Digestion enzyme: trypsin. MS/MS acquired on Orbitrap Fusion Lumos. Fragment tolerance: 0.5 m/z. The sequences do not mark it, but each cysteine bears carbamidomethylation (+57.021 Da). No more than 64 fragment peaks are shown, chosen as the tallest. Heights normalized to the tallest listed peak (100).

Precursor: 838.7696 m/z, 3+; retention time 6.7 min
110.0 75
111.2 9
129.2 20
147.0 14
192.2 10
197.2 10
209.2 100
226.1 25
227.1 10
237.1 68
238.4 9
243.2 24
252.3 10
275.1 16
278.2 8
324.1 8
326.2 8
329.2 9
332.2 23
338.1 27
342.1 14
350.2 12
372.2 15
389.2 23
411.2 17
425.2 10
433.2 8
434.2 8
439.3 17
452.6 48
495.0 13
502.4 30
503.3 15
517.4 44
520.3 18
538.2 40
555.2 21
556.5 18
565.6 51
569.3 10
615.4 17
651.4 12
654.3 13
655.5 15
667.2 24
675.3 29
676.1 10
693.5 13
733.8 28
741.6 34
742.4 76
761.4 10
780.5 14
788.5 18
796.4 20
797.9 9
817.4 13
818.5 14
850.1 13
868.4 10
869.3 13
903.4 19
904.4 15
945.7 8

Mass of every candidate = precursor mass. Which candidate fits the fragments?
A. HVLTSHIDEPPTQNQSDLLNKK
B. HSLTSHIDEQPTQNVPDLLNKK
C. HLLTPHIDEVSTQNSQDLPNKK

Result: A, HVLTSHIDEPPTQNQSDLLNKK. Matched b and y fragment ions: 19 for A, 9 for B and 5 for C.

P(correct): 99%
Labelled peaks:
147.0	y1
275.1	y2
389.2	y3
502.4	y4
615.4	y5
817.4	y7
945.7	y8
693.5	y12++
742.4	y13++
237.1	b2
350.2	b3
226.1	b4++
675.3	b6
338.1	b6++
788.5	b7
903.4	b8
452.6	b8++
565.6	b10++
372.2	y3-NH3
332.2	b3-H2O
520.3	b5-H2O
655.5	b12-H2O++
209.2	a2
538.2	y14+++ or b5
110.0	imm H